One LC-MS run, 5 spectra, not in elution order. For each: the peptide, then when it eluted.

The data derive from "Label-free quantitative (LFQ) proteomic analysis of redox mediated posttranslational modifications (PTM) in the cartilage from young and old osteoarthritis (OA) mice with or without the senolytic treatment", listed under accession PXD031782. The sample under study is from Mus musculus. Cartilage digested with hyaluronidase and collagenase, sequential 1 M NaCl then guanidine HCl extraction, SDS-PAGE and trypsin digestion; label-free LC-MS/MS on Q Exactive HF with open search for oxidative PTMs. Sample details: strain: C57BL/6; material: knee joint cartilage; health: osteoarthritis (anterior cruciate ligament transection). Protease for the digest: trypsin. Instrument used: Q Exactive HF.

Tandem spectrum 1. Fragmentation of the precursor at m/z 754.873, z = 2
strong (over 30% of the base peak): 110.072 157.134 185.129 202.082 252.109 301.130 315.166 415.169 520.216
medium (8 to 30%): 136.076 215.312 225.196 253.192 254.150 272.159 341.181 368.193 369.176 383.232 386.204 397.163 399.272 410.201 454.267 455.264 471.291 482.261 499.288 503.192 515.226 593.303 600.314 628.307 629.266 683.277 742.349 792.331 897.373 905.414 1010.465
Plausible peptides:
1. ALSNLIDVYHNYS	99%
Fragment annotation:
- 157.134: a2
- 202.082: internal SN
- 185.129: b2
- 520.216: y4
- 110.072: immonium H
- 315.166: internal LSN
- 252.109: internal HN
- 301.130: internal YH
- 897.373: y7
- 1010.465: y8
- 499.288: b5
- 136.076: immonium Y
- 503.192: y4-NH3
- 515.226: internal DVYH
- 386.204: b4
- 683.277: y5
- 369.176: b4-NH3
- 368.193: b4-H2O
- 272.159: b3
- 482.261: b5-NH3
- 254.150: b3-H2O
- 471.291: a5
RT (min): 44.4

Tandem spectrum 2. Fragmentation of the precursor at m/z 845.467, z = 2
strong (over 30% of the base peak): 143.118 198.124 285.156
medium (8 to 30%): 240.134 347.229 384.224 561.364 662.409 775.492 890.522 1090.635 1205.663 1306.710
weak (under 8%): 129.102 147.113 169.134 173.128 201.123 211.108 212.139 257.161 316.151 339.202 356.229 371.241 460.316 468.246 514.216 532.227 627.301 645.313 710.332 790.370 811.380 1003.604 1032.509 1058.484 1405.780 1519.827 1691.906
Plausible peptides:
1. (+57.02)-INVTDSLDLTTLSIK	85%
Fragment annotation:
- 143.118: a1
- 285.156: b2
- 1306.710: y12
- 384.224: b3
- 662.409: y6
- 347.229: y3
- 1090.635: y10
- 890.522: y8
- 561.364: y5
- 775.492: y7
- 1205.663: y11
- 460.316: y4
- 1405.780: y13
- 1003.604: y9
- 147.113: y1
- 129.102: y1-H2O
- 201.123: internal VT
- 257.161: a2
- 316.151: internal VTD
- 1519.827: y14
- 468.246: b4-NH3
- 356.229: a3
- 173.128: internal VT-CO
RT (min): 48.7

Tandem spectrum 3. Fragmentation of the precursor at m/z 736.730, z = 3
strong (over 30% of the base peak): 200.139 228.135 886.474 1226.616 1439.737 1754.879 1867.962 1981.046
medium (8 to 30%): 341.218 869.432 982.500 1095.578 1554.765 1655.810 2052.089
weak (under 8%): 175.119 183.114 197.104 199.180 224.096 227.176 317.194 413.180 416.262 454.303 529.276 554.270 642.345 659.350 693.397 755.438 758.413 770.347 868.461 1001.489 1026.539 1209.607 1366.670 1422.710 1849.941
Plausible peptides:
1. (+57.02)-VAIIVTDGRPQDQVNEVAAR	90%
Fragment annotation:
- 1439.737: y13
- 1981.046: y18
- 1867.962: y17
- 1754.879: y16
- 228.135: b2
- 200.139: a2
- 1226.616: y11
- 886.474: y8
- 1655.810: y15
- 341.218: b3
- 2052.089: y19
- 1554.765: y14
- 175.119: y1
- 1026.539: y19(2+)
- 416.262: y4
- 454.303: b4
- 199.180: internal II-CO
- 1849.941: y17-H2O
- 1422.710: y13-NH3
- 659.350: y6
- 227.176: internal II
- 758.413: y7
- 317.194: y3
- 868.461: y8-H2O
RT (min): 32.1

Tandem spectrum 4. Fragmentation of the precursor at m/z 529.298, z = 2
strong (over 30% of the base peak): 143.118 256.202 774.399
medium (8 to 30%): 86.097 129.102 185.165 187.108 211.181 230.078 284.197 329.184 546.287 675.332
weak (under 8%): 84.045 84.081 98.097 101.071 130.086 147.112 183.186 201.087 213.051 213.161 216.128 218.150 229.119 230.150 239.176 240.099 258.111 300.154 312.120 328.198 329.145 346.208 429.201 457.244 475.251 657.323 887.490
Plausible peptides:
1. (+57.02)-LLVEAEQAK	90%
Fragment annotation:
- 143.118: a1
- 256.202: a2
- 774.399: y7
- 86.097: immonium L/I
- 129.102: y1-H2O
- 546.287: y5
- 675.332: y6
- 284.197: b2
- 185.165: internal LV-CO
- 329.184: y3-NH3
- 887.490: y8
- 84.081: immonium K-NH3
- 329.145: internal AEQ
- 346.208: y3
- 229.119: internal VE
- 328.198: y3-H2O
- 218.150: y2
- 475.251: y4
- 201.087: internal EA
- 147.112: y1
- 300.154: internal VEA
- 657.323: y6-H2O
- 240.099: internal EQ-H2O
- 258.111: internal EQ
- 429.201: internal VEAE
- 457.244: y4-H2O
- 101.071: immonium Q
- 84.045: immonium E-H2O
- 130.086: y1-NH3
- 213.161: internal LV
RT (min): 19.8

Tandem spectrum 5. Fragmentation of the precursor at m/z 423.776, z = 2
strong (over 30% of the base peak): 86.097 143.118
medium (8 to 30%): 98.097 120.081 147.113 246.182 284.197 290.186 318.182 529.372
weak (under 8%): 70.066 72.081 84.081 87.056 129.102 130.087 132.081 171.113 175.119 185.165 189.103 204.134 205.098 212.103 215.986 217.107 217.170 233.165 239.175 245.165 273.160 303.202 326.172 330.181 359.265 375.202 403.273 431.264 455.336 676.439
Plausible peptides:
1. (+57.02)-LFGLLVK	85%
Fragment annotation:
- 143.118: a1
- 86.097: immonium L/I
- 284.197: internal GLL
- 318.182: b2
- 529.372: y5
- 120.081: immonium F
- 147.113: y1
- 290.186: a2
- 246.182: y2
- 375.202: b3
- 130.087: y1-NH3
- 72.081: immonium V
- 129.102: y1-H2O
- 84.081: immonium K-NH3
- 676.439: y6
- 359.265: y3
- 431.264: internal FGLL
- 205.098: internal FG
- 171.113: b1
RT (min): 43.3